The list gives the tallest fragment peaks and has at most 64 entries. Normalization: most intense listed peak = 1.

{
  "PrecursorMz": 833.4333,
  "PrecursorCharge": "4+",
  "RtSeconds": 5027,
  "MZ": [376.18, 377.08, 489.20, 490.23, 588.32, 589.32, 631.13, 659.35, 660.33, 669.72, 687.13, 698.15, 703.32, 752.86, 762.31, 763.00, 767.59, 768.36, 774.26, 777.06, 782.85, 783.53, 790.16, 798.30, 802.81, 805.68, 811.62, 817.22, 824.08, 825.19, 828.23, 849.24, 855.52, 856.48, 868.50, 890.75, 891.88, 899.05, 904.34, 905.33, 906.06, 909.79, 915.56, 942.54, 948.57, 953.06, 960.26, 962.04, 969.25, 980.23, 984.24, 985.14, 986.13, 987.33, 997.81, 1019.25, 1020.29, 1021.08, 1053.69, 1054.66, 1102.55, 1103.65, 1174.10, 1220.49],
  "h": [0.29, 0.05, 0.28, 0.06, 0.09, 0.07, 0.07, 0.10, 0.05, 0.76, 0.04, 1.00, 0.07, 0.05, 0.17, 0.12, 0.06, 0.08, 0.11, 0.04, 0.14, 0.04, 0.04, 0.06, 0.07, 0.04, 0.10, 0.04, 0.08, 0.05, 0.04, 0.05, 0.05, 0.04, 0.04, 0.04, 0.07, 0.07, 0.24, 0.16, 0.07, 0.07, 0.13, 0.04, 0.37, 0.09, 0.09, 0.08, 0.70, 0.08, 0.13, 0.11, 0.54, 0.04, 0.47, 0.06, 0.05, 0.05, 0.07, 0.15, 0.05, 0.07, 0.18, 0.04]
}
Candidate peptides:
- (+229.16)-TLENSPISSC(+57.02)DTSDAEGPLPVNSAAVLK(+229.16), probability 0.99
PTMs: a TMT 6/10/11-plex tag on the N-terminus, carbamidomethylation on C10 and a TMT 6/10/11-plex tag on K28 | Elemental formula: C136[13C]8H238N34[15N]2O51S | Theoretical neutral mass: 3329.7066 Da | Backbone bonds with an ion: 12 of 27 | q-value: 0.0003 | Species: Mus musculus | Order not fixed by the main ion series: T1-S5, P6-I7, S8-T12, D14-A15, P18-L19, P20-A24
Labelled peaks:
y1 376.18
y2 489.20
y3 588.32
y4 659.35
y11^2+ 669.72
y12^2+ 698.15
y13^2+ 762.31
y15^2+ 855.52
y16^2+ 899.05
y21^2+ 1174.10
b5 774.26
b15^2+ 904.34
b16^2+ 969.25
b17^2+ 997.81
b19^2+ 1102.55
y1 isotope 377.08
y2 isotope 490.23
y4 isotope 660.33

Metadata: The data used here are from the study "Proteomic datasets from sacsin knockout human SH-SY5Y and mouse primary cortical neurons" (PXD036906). Source species: Mus musculus. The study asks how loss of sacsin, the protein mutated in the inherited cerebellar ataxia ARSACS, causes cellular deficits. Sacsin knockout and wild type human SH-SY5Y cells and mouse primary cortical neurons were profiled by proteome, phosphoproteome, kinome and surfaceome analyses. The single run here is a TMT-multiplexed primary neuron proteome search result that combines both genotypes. Protease used: trypsin. The experiment used CID for fragmentation. Fragment masses are of low resolution, good to about 0.5 m/z.